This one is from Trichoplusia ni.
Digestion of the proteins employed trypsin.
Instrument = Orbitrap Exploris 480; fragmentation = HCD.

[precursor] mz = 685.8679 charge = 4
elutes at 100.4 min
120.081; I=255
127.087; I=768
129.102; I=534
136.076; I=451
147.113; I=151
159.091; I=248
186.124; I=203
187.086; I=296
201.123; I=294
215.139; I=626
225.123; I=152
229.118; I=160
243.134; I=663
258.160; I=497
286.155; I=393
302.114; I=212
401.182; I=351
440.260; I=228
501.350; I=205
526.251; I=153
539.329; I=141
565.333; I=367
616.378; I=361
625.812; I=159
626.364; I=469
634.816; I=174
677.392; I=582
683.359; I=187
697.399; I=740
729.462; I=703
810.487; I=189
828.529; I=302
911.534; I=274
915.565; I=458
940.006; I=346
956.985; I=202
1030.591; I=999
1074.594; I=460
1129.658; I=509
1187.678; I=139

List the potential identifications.
  VWDIYGKPNLEHTIYTIASVGHVK, 99%

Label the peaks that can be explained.
y_1-H2O = 129.102 | Y immonium = 136.076 | y_1 = 147.113 | W immonium = 159.091 | a_2 = 258.160 | b_2 = 286.155 | b_3 = 401.182 | y_4 = 440.260 | y_5 = 539.329 | y_6 = 626.364 | y_7 = 697.399 | y_8 = 810.487 | y_9 = 911.534 | y_17++ = 940.006 | b_16-H2O++ = 956.985 | y_10 = 1074.594 | y_11 = 1187.678

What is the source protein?
GATOR2 complex protein WDR24 (LOC113502209, A0A7E5WFI7), residues 219 to 242.

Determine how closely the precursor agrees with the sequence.
Theoretical m/z = 685.8669, thus error = +1.5 ppm.